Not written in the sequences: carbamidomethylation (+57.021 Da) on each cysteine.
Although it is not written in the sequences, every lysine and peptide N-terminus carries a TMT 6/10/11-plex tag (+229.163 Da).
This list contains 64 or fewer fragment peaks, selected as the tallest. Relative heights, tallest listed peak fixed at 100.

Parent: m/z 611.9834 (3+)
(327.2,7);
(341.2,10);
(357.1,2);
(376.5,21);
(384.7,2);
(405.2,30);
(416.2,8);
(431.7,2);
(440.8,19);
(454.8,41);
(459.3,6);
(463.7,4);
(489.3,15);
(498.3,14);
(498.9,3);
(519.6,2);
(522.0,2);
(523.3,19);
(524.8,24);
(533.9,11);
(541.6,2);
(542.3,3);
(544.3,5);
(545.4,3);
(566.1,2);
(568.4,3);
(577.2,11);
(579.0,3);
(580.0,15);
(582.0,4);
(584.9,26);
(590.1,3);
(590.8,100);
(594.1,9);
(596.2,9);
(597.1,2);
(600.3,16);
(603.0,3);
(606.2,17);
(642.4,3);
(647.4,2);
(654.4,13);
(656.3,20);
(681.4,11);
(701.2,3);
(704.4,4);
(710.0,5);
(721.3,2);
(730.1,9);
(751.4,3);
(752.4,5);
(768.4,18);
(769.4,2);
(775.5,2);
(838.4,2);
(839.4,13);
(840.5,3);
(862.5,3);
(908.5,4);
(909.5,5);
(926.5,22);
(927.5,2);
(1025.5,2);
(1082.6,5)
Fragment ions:
mz,ion
523.3,y2+
654.4,y3+
768.4,y4+
839.4,y5+
926.5,y6+
1025.5,y7+
1082.6,y8+
577.2,y9++
710.0,y12++
416.2,b2+
544.3,b4+
681.4,b5+
341.2,b5++
752.4,b6+
405.2,b7++
908.5,b8+
454.8,b8++
498.3,b9++
533.9,b10++
590.8,b11++
656.3,b12++
730.1,b13++
751.4,y4-NH3+
909.5,y6-NH3+
489.3,b9-H2O++
524.8,b10-H2O++
459.3,a3+
606.2,prec-H2O+++
769.4,y4+ isotope
840.5,y5+ isotope
927.5,y6+ isotope
Interpretation: ADAGHAGVSANMM[Oxidation]K (98%)
Modifications: oxidation on M13 | Elemental formula: C70[13C]8H130N20[15N]2O24S2 | Intensity explained: 71% | Bonds covered: 11 of 13 | Species: Homo sapiens | Precursor neutral mass: 1832.928 Da | Order not shown by the fragments: A1-D2, A3-G4

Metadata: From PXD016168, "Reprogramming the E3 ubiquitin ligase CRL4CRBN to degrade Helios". The sample was obtained from Homo sapiens. Recorded for this sample: run type: fraction series; strain: Jurkat; material: cells; health: T-cell acute lymphoblastic leukemia cell line; time: 4 hours; tmt channels: vehicle (DMSO) x3, ALV1 1 µM, ALV2 1 µM; fraction: 10. Proteins were subjected to digestion with trypsin. Instrument and fragmentation method: Orbitrap Fusion Lumos, CID. Fragments were measured at unit resolution, so match them within 0.5 m/z.